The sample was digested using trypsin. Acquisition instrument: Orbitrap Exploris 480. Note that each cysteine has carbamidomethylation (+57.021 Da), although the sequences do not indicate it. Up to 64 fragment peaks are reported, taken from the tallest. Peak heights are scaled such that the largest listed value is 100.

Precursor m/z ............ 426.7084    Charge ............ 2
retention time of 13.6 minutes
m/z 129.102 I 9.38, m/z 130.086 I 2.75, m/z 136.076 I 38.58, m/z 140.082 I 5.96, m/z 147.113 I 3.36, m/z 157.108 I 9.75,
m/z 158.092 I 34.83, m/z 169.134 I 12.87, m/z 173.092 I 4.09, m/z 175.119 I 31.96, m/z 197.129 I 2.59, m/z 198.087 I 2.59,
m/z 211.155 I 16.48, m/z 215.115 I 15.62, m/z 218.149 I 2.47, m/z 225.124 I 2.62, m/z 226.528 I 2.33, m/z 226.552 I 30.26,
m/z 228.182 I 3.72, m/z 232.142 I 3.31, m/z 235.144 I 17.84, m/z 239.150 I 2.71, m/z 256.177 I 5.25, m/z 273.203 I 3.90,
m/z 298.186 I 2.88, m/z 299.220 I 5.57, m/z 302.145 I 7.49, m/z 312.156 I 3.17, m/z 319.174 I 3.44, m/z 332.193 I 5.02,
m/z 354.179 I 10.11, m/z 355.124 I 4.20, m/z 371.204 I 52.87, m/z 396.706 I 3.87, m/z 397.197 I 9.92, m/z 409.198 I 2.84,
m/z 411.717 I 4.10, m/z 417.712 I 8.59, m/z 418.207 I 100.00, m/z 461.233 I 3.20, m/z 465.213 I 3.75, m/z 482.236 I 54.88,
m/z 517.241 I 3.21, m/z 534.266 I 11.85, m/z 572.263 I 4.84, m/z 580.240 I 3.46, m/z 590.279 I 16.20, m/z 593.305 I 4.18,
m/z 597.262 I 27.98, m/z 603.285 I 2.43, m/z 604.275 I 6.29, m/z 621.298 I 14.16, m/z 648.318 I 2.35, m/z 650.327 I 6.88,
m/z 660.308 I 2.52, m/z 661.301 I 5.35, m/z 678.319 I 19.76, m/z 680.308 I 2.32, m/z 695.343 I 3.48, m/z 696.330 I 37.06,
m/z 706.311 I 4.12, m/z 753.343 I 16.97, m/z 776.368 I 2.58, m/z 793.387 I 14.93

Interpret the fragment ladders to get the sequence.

Precursor record: m/z 426.7084 | charge 2+ | neutral mass 851.402 Da.

y series, C-terminal residue first, counted from water plus a proton (19.018):
y1 147.113: +128.095 = K
y2 218.149: +71.036 = A
y3 332.193: +114.044 = N
y4 461.233: +129.040 = E
y5 590.279: +129.046 = E
y6 753.343: +163.064 = Y
Subtracting the last y ion from MH+: 99.07 = V

The peptide VYEENAK is the match, with a theoretical mass of 851.402 Da.

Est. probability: 0.99
Fragment matches: 129.102 [y1-H2O], 130.086 [y1-NH3], 136.076 [immonium Y], 147.113 [y1], 218.149 [y2], 235.144 [a2], 332.193 [y3], 461.233 [y4], 572.263 [y5-H2O], 590.279 [y5], 706.311 [b6], 753.343 [y6]
Probable co-eluting peptide: RVDYSGR [z=2] - 175.119 [y1], 232.142 [y2], 256.177 [b2], 319.174 [y3], 371.204 [b3], 482.236 [y4], 534.266 [b4], 597.262 [y5], 621.298 [b5], 678.319 [b6], 696.330 [y6]